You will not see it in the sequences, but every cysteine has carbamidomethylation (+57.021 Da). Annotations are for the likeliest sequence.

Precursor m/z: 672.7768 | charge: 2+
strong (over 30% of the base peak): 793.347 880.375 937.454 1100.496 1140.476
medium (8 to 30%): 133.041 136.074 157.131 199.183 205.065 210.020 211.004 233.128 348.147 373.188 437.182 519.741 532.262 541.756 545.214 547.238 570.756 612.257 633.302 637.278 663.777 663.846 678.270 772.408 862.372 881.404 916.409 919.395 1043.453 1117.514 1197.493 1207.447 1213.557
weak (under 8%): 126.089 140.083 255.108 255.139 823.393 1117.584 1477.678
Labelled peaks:
532.262: y4
633.302: y5 +T
793.347: y6 +C
880.375: y7 +S
1043.453: y8 +Y
1140.476: y9 +P
570.756: y9^2
1197.493: y10 +G
205.065: b2 +M[+15.9949]G
862.372: y7-18
663.777: p-18^2
136.074: imm(Y)
Rank 1: M[+15.9949]GPYSCTGWNR
Assignment confidence: 99%
PTMs: oxidation on M1
Elemental formula: C56H81N17O18S2
Monoisotopic mass: 1343.5387 Da
Matched intensity: 41%

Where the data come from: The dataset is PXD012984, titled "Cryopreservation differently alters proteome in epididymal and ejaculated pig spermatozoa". Taxon: Sus scrofa domesticus. The sample: material: spermatozoa. Protease for the digest: trypsin. Spectra from TripleTOF 5600.